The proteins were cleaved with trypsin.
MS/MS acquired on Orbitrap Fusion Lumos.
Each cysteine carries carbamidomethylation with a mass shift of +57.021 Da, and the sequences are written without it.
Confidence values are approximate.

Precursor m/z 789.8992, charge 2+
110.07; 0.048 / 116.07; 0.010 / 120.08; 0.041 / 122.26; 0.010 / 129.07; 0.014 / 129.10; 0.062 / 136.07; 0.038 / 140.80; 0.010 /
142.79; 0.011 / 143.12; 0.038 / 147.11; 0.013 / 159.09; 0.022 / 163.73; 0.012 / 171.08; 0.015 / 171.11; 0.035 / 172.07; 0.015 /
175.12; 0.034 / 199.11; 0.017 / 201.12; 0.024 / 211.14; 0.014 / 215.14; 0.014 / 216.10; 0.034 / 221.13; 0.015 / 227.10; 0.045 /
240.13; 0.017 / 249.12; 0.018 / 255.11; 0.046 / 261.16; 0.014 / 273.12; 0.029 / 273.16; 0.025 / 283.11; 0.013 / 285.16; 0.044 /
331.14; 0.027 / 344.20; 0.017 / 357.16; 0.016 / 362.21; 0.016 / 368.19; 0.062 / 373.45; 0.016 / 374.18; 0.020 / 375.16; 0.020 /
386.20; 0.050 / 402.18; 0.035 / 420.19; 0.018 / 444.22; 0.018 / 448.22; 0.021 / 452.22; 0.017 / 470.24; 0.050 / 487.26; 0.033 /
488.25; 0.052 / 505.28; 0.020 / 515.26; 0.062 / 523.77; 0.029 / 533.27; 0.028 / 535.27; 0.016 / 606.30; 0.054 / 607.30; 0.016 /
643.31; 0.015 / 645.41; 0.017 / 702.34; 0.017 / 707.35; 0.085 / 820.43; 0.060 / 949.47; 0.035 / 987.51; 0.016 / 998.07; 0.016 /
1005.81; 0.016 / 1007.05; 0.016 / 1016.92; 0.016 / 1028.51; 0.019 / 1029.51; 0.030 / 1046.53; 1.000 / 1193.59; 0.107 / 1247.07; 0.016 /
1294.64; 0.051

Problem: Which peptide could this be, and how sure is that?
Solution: LGNTFPEITAMQTR
P(correct): 0.99
Alternative assignments: none

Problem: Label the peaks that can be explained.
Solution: [(1046.53, "y9"), (1193.59, "y10"), (707.35, "y6"), (515.26, "b5-H2O"), (368.19, "b4-H2O"), (820.43, "y7"), (606.30, "y5"), (1294.64, "y11"), (386.20, "b4"), (255.11, "internal-GNT-H2O"), (227.10, "internal-PE"), (285.16, "b3"), (120.08, "imm. F"), (143.12, "a2"), (949.47, "y8"), (171.11, "b2"), (216.10, "internal-NT"), (175.12, "y1"), (1029.51, "y9-NH3"), (273.12, "internal-GNT"), (523.77, "y9 2+"), (533.27, "b5"), (331.14, "internal-AMQ"), (505.28, "a5"), (1028.51, "y9-H2O"), (420.19, "internal-GNTF"), (249.12, "internal-TF"), (199.11, "internal-PE-CO"), (535.27, "y4"), (221.13, "internal-TF-CO"), (172.07, "internal-GN"), (643.31, "internal-PEITAM"), (215.14, "internal-IT")]

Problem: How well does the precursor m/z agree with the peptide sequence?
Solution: The error is -2.1 ppm, given a calculated m/z of 789.9009.

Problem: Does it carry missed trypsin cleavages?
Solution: No missed cleavages.

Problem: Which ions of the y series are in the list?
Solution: y1, y4, y5, y6, y7, y8, y9, y10 and y11.

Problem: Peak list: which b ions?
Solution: b2, b3, b4 and b5.